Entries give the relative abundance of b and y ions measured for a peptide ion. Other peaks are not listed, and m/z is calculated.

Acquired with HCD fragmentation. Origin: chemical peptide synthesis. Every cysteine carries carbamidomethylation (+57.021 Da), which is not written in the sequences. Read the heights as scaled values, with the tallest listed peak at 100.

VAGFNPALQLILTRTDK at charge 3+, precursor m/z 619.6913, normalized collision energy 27
147.113	3	y1
171.113	19	b2
228.134	6	b3
262.140	1	y2
363.187	1	y3
375.203	2	b4
423.756	1	y7++
480.298	1	y8++
489.246	2	b5
519.289	1	y4
544.327	1	y9++
600.869	1	y10++
620.336	8	y5
636.388	1	y11++
684.914	45	y12++
733.420	8	y6
741.936	24	y13++
798.467	1	b15++
815.470	9	y14++
843.981	100	y15++
846.504	5	y7
879.499	52	y16++
898.478	1	b9
959.588	4	y8
1011.562	1	b10
1087.647	4	y9
1200.731	2	y10
1368.821	3	y12

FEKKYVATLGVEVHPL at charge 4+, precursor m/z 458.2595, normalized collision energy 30
132.102	86	y1
229.155	81	y2
233.145	11	y4++
277.118	30	b2
323.180	5	b8+++
347.200	4	y6++
366.214	22	y3
433.742	7	b7++
465.282	28	y4
484.266	29	b8++
533.308	4	b4
540.808	7	b9++
566.979	4	b15+++
569.319	31	b10++
594.325	100	y5
683.374	14	b12++
693.393	14	y6
750.414	18	y7
795.440	6	b6

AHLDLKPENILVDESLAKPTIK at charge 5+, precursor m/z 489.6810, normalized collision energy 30
147.113	23	y1
209.103	11	b2
260.197	5	y2
322.187	19	b3
329.218	4	y6++
377.877	4	b10+++
385.760	4	y7++
429.276	30	y8++
437.214	4	b4
458.297	30	y4
493.798	19	y9++
550.298	17	b5
551.311	100	y10++
566.311	44	b10++
586.392	15	y5
600.845	36	y11++
622.854	32	b11++
657.429	33	y6
678.393	3	b6
708.403	4	y19+++
770.513	9	y7
857.545	14	y8
1101.615	5	y10

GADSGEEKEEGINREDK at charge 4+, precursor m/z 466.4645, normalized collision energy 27
129.066	15	b2
147.113	3	y1
244.093	3	b3
262.140	5	y2
331.125	1	b4
331.167	1	y5++
387.709	1	y6++
388.146	1	b5
406.542	1	y10+++
416.220	4	y7++
449.556	1	y11+++
480.741	3	y8++
492.571	1	y12+++
511.578	15	y13+++
540.588	43	y14+++
545.262	3	y9++
578.931	100	y15+++
602.610	1	y16+++
609.310	4	y10++
661.326	3	y5
673.831	5	y11++
738.352	3	y12++
766.863	13	y13++
774.410	1	y6
801.356	1	b15++
810.379	1	y14++
831.432	1	y7
960.474	1	y8
1089.517	1	y9

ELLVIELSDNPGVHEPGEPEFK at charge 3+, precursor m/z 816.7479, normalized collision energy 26
147.113	3	y1
243.134	75	b2
294.181	14	y2
356.218	77	b3
423.224	1	y3
455.286	42	b4
520.277	31	y4
535.251	2	y9++
568.370	10	b5
613.296	2	y11++
649.319	1	y5
661.822	22	y12++
697.413	9	b6
706.341	2	y6
718.844	21	y13++
776.357	17	y14++
803.393	33	y7
810.497	3	b7
819.873	52	y15++
876.415	48	y16++
897.529	1	b8
932.436	24	y8
940.937	76	y17++
997.479	100	y18++
1047.013	34	y19++
1069.495	12	y9
1103.555	12	y20++
1151.566	1	b21++
1168.563	1	y10
1225.585	2	y11
1322.638	10	y12
1436.680	2	y13
1551.707	1	y14
1638.740	1	y15

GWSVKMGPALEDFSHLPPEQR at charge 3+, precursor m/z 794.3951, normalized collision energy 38
175.119	25	y1
244.108	18	b2
303.178	22	y2
331.140	12	b3
529.273	9	y4
626.326	100	y5
689.344	2	b6
739.410	14	y6
746.365	3	b7
876.469	9	y7
963.501	8	y8
1110.569	6	y9
1225.596	2	y10
1354.639	3	y11